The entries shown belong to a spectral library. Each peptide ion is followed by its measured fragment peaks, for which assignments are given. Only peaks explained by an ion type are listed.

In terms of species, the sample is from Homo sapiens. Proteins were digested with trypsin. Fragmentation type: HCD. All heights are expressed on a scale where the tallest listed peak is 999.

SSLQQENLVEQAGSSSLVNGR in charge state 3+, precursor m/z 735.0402
101.072	320	immonium Q
102.056	253	immonium E
129.067	260	int AG
147.077	146	a2
173.130	96	int SL-CO
175.073	96	b2
175.120	243	y1
185.166	116	int LV-CO
201.125	242	int SL
213.162	143	int LV
216.098	182	int AGS
228.137	109	int NL
229.119	220	int VE
232.142	108	y2
240.099	315	int QE-H2O
242.151	172	int LQ
257.126	97	int QQ
258.109	202	int QE
270.147	196	b3-H2O
346.183	284	y3
357.181	118	int ENL
416.218	112	b4
445.253	332	y4
558.340	168	y5
645.371	370	y6
673.322	97	b6
732.403	425	y7
787.361	147	b7
819.434	379	y8
858.440	105	y9-H2O
876.456	999	y9
883.428	134	b8-NH3
900.444	344	b8
947.492	493	y10
982.479	102	b9-NH3
999.506	159	b9
1075.545	179	y11
1204.606	190	y12
Confidence: 99%

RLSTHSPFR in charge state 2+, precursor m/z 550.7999
110.071	150	immonium H
112.087	94	immonium R-NH3
157.108	128	y1-H2O
158.092	60	y1-NH3
175.118	483	y1
239.113	54	int TH
245.128	76	y4-NH3++
253.165	46	b2-NH3
305.160	54	y2-NH3
332.679	58	b6-H2O++
341.684	74	b6++
390.210	59	b7++
402.212	233	y3-NH3
419.239	103	y3
463.744	49	b8++
472.749	50	y8++
489.245	55	y4-NH3
506.270	95	y4
541.794	180	prec-H2O++
542.287	999	prec-NH3++
595.329	115	b5
643.329	90	y5
654.366	92	a6
664.352	52	b6-H2O
665.336	51	b6-NH3
682.361	236	b6
744.377	55	y6
831.408	232	y7
898.486	250	a8
926.482	167	b8
944.492	312	y8
Confidence: 99%

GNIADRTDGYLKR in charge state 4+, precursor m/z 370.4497
136.077	653	immonium Y
155.046	268	b2-NH3
158.093	76	y1-NH3
172.073	315	b2
175.120	999	y1
200.141	69	y3-NH3++
208.654	109	y3++
242.188	59	int LK
286.190	84	y2-NH3
290.186	90	y4++
303.216	596	y2
318.697	461	y5++
336.859	58	y8+++
373.185	174	int DRT
375.201	177	y9+++
398.882	385	y10+++
399.274	78	y3-NH3
416.300	972	y3
430.210	82	int RTDG
488.212	256	int DRTD
504.786	204	y8++
553.790	86	y9-NH3++
562.299	285	y9++
579.364	80	y4
588.814	58	y10-H2O++
589.309	116	y10-NH3++
597.820	460	y10++
636.386	279	y5
852.459	62	y7
Confidence: 99%